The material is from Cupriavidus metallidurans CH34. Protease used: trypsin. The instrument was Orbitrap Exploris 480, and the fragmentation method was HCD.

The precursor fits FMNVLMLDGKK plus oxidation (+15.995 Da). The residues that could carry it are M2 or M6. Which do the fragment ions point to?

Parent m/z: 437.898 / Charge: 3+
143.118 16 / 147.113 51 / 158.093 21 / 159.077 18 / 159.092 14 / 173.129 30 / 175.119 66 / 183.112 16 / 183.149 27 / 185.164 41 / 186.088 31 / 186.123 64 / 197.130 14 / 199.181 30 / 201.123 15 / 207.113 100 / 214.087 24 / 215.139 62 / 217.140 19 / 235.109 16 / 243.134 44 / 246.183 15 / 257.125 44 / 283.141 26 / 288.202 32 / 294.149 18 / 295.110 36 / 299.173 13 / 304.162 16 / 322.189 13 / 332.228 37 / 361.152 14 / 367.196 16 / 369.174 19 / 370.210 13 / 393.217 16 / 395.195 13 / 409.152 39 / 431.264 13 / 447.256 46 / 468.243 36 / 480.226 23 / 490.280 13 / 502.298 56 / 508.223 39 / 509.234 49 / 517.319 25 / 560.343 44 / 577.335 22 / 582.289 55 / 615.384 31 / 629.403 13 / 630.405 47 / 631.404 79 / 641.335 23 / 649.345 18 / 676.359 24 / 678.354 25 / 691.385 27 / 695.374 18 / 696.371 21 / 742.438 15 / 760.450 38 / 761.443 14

FM[+15.9949]NVLMLDGKK, with M2 as the site. M2 accounts for b2 at 295.110, b3 at 409.152 and b4 at 508.223, which M6 cannot do.

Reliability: secure
Fragment ions: 147.113 -> y1, 332.228 -> y3, 447.256 -> y4, 560.343 -> y5, 691.385 -> y6, 295.110 -> b2, 409.152 -> b3, 508.223 -> b4, 480.226 -> a4